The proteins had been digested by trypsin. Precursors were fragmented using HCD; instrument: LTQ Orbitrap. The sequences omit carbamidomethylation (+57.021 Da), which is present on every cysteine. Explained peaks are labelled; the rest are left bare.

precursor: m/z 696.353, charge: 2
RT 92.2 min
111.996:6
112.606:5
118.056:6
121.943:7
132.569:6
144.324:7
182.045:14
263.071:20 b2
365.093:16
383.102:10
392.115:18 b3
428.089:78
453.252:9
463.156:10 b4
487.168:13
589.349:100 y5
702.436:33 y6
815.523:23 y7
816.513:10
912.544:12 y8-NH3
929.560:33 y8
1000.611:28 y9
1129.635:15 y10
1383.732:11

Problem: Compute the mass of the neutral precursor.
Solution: The value is 1390.691 Da, the product of (m/z − 1.00728) and 2.

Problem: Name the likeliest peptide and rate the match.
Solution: DM[Oxidation]EANLLPGFLR [99%]

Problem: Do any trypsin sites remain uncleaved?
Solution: Count: 0.

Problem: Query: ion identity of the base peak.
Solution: The ion at m/z 589.349 is y5, corresponding to the last 5 residues (PGFLR), charge 1+.

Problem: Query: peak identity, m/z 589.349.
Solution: m/z 589.349: y5, the last 5 residues (PGFLR), charge 1+.